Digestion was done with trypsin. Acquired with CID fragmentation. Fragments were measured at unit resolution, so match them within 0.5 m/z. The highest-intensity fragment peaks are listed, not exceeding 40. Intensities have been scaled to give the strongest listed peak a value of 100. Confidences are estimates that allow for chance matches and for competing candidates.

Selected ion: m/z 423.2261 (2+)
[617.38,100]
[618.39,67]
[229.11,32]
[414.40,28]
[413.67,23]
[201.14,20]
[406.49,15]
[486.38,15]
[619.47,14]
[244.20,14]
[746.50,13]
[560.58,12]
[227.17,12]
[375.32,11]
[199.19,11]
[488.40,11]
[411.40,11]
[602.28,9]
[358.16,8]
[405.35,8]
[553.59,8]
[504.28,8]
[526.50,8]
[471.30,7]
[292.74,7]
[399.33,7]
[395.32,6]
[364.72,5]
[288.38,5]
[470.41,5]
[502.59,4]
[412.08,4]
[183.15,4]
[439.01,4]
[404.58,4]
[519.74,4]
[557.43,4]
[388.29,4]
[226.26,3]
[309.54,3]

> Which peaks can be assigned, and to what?
y2 = 244.20, y3 = 375.32, y4 = 488.40, y5 = 617.38, y6 = 746.50, b2 = 229.11, b3 = 358.16, b5 = 602.28, y2-H2O = 226.26, y2-NH3 = 227.17, y4-H2O = 470.41, a2 = 201.14, prec-H2O++ = 414.40

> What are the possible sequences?
VEELMPK
ID confidence: 0.99